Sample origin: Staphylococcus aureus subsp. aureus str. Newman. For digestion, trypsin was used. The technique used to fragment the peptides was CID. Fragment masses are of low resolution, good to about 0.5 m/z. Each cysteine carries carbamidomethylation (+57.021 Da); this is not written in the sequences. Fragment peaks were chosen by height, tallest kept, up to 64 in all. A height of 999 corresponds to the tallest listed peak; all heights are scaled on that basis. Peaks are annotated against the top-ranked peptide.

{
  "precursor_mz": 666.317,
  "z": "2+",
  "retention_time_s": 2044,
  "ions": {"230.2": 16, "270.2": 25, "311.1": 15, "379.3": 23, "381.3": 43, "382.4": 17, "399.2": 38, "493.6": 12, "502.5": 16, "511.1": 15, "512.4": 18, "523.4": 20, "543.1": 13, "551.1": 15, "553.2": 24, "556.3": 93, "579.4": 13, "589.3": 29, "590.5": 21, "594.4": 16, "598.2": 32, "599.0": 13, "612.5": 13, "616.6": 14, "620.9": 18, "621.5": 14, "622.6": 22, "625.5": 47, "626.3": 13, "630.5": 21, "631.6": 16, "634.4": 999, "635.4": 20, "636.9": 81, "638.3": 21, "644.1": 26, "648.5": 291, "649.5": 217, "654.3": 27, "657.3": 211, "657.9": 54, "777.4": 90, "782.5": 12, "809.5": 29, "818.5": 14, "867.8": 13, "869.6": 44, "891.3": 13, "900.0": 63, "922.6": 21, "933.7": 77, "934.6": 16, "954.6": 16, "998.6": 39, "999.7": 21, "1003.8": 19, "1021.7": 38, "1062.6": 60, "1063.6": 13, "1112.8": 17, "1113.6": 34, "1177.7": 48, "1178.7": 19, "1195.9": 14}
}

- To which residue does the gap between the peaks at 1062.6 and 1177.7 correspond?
  They sit 115.1 apart, and that matches aspartate (D) (residue mass 115.0).

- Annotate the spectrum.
  precursor-H2O++ at 657.3, b7 at 933.7, b8 at 1062.6, b9 at 1177.7, y5-H2O at 625.5, y3-H2O at 381.3, y3 at 399.2, y8 at 1021.7, y6 at 809.5, y2 at 270.2, y7 at 922.6, b9 M+1 at 1178.7, b7 M+1 at 934.6, b8 M+1 at 1063.6

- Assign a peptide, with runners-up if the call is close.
  YM(+15.99)VIR(+10.01)EDEDK(+8.01) (99%)

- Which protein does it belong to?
  Small ribosomal subunit protein bS6 (rpsF, A6QE47), residues 89 to 98.